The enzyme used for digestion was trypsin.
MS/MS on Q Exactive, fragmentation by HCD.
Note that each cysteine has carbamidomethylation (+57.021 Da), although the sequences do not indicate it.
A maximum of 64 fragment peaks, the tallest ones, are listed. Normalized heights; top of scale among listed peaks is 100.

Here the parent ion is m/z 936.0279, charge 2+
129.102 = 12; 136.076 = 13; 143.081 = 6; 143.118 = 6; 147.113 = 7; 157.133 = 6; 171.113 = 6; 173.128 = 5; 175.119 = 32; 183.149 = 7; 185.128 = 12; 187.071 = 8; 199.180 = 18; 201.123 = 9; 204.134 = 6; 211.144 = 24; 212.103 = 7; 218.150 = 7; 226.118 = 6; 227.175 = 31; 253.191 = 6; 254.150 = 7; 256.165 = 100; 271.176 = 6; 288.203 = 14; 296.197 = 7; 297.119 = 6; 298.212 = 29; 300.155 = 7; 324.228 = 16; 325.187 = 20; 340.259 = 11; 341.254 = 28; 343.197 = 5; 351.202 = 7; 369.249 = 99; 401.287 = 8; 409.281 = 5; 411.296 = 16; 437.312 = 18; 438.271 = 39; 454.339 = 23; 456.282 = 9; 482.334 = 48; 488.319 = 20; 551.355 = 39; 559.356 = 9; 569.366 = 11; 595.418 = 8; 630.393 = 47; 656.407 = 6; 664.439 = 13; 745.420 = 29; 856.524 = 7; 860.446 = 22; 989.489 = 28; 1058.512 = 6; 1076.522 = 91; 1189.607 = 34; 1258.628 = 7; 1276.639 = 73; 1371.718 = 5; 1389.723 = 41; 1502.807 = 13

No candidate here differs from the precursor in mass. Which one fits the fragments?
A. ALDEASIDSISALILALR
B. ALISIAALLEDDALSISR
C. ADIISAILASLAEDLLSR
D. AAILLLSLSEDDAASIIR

Answer: D
Matched b and y ions per candidate: 4 for A, 4 for B, 4 for C and 19 for D.

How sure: 99%
Fragment assignments: 175.119 is y1 | 288.203 is y2 | 401.287 is y3 | 488.319 is y4 | 559.356 is y5 | 630.393 is y6 | 745.420 is y7 | 860.446 is y8 | 989.489 is y9 | 1076.522 is y10 | 1189.607 is y11 | 1276.639 is y12 | 1389.723 is y13 | 1502.807 is y14 | 143.081 is b2 | 256.165 is b3 | 369.249 is b4 | 482.334 is b5 | 595.418 is b6 | 271.176 is y2-NH3 | 1058.512 is y10-H2O | 1258.628 is y12-H2O | 1371.718 is y13-H2O | 664.439 is b7-H2O | 341.254 is a4 | 454.339 is a5 | 157.133 is internal-AI-CO | 173.128 is internal-LS-CO | 185.128 is internal-AI | 187.071 is internal-DA | 199.180 is internal-IL-CO | 201.123 is internal-LS | 227.175 is internal-IL | 298.212 is internal-AIL | 340.259 is internal-ILL | 343.197 is internal-AASI | 411.296 is internal-AILL